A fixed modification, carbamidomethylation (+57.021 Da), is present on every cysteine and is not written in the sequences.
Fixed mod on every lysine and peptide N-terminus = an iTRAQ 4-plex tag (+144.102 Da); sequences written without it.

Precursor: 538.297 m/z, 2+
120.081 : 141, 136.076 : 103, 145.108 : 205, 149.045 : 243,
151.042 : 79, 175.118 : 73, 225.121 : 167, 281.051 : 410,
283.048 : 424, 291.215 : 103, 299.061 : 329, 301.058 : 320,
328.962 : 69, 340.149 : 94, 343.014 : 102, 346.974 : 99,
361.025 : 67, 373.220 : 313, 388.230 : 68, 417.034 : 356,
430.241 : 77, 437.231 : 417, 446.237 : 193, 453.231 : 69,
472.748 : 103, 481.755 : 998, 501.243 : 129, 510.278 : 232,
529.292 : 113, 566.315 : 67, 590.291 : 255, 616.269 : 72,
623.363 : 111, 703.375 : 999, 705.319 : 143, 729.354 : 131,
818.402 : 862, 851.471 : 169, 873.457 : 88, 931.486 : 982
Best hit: IDHILDAL with a sodium ion in place of a proton (+21.982 Da); the site is not settled
Conf.: high, 90%
From protein: Dolichyl-diphosphooligosaccharide--protein glycosyltransferase subunit 1 (Rpn1, Q91YQ5)
Protein positions: 601-608
Taxon: Mus musculus
What each peak is:
m/z 340.149: y3
m/z 453.231: y4
m/z 566.315: y5
m/z 703.375: y6
m/z 818.402: y7
m/z 373.220: b2
m/z 510.278: b3
m/z 623.363: b4
m/z 873.457: b6
m/z 437.231: b6(2+)
m/z 472.748: b7(2+)
m/z 529.292: precursor-H2O(2+)
m/z 501.243: internal HILD(na)
m/z 145.108: intact tag

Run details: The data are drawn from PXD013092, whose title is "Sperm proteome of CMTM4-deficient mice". The sample originates from Mus musculus. Sample conditions: material: sperm; itraq mix: Cmtm4 knockout and wild type. The protease used was trypsin. Acquired on Q Exactive.